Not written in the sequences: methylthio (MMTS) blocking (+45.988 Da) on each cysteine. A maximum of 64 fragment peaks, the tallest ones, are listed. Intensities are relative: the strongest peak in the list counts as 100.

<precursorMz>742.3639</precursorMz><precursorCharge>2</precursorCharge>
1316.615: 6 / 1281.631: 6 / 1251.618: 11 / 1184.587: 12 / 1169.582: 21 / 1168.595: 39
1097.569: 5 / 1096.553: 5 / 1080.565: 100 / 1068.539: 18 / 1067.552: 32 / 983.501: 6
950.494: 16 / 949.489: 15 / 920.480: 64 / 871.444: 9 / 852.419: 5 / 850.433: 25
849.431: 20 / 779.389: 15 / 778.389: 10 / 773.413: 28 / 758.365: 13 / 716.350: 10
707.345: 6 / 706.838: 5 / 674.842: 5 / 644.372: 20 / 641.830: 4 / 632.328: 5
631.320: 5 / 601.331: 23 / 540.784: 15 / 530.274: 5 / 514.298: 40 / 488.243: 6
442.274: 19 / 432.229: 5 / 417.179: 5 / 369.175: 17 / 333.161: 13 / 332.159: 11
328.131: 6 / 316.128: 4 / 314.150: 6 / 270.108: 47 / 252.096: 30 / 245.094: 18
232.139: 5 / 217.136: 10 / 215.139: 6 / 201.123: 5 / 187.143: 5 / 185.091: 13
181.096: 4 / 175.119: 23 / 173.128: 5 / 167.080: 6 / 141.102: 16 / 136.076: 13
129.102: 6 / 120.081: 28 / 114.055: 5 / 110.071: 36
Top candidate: APM[Oxidation]TFFETTPIGR
Probability: 95%
Formula: C67H102N16O20S | Precursor error: -3.0 ppm | Bonds covered: 9 of 12 | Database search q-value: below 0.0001 | Neutral mass: 1482.713 Da | Order taken from the database: P2-M3, P10-I11
Annotated peaks:
120.08	imm F
141.10	a2
175.12	y1
232.14	y2
316.13	b3
417.18	b4
442.27	y4
644.37	y6
674.84	y12-CH4SO^2+
706.84	y12^2+
707.35	y12^2+ 13C
773.41	y7
920.48	y8
1067.55	y9
1168.60	y10

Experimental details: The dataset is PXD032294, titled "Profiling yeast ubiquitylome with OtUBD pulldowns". The biological source of the sample is Saccharomyces cerevisiae. Recorded for this sample: material: whole cell lysate, affinity pulldown eluate; medium: YPD; time: mid-exponential phase. Peptides were produced with trypsin as the protease. Mass spectrometer used: Q Exactive.